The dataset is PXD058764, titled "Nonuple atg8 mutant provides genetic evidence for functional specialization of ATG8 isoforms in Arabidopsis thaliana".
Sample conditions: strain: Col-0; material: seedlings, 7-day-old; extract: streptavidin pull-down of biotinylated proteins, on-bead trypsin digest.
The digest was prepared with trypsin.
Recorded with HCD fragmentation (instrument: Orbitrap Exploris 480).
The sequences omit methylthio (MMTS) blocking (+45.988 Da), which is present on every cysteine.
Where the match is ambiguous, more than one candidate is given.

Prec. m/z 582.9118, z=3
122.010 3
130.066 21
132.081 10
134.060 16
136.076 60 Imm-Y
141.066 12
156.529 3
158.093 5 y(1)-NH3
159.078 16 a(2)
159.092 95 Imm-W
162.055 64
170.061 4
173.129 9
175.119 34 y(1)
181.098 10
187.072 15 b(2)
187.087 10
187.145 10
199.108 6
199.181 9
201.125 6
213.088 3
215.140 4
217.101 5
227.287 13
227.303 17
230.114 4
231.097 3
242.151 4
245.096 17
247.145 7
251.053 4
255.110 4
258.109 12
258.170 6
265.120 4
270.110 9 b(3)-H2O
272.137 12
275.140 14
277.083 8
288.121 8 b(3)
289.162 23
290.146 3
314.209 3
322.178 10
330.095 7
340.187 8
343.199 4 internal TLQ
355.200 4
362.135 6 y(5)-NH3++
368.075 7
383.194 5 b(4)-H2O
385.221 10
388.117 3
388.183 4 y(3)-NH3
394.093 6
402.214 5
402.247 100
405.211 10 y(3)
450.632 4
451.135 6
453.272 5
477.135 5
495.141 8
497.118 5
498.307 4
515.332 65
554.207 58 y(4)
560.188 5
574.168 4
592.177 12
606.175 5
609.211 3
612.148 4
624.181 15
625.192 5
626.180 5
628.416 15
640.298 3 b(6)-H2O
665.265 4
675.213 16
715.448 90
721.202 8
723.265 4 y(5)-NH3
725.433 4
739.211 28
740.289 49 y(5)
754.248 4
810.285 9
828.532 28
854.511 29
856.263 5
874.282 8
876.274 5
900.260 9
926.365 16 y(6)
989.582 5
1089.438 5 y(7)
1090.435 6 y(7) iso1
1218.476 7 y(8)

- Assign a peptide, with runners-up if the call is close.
  GETLQEYWWCTER 99%

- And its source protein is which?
  Adenosylhomocysteinase 1 (SAHH1, O23255), residues 111 to 123; the same sequence is also encoded elsewhere (other genes: 4).

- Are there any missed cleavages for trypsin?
  None present.